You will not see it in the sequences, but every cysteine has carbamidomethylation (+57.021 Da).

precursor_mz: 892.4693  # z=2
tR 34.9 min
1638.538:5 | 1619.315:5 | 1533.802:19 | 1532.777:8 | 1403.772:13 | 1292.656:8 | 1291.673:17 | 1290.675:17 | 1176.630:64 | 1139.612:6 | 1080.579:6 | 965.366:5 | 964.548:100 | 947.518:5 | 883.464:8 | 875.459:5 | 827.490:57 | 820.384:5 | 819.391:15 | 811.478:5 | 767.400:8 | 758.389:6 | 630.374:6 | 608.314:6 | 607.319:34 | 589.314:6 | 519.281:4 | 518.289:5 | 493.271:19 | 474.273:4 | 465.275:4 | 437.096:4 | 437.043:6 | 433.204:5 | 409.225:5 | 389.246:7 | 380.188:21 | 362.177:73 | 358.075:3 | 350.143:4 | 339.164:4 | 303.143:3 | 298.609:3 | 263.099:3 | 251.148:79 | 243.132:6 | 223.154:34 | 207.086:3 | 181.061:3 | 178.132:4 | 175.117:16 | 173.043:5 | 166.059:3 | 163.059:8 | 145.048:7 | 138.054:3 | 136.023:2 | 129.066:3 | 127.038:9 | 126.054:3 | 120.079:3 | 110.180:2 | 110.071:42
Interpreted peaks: 175.117 (y(1) +R) | 389.246 (y(3) +TL) | 518.289 (y(4) +E) | 827.490 (y(7) +PIV) | 964.548 (y(8) +H) | 1176.630 (y(10) +PD) | 1290.675 (y(11) +N) | 1532.777 (y(13) +EI) | 251.148 (b(2) +HL) | 380.188 (b(3) +E) | 493.271 (b(4) +I) | 607.319 (b(5) +N) | 819.391 (b(7) +PD) | 947.518 (y(8)-NH3) | 758.389 (y(13)-NH3(2+)) | 362.177 (b(3)-H2O) | 223.154 (a(2)) | 465.275 (a(4)) | 883.464 (p-NH3(2+)) | 243.132 (int(LE)) | 350.143 (int(PDH)) | 110.071 (immonium H) | 1291.673 (y(11) 13C)
Peptide: HLEINPDHPIVETLR selected as M+1
ID confidence: high, 90%
PTMs: none; Molecular formula: C79H127N23O24; Theoretical neutral mass: 1781.9424 Da; Explained intensity: 75%; Bonds covered: 9 of 14; Protein's organism: Homo sapiens; Observed mass: 1782.924 Da (M+1 peak)

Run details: Species: Homo sapiens. The proteins underwent trypsin digestion. The spectra were recorded with HCD fragmentation.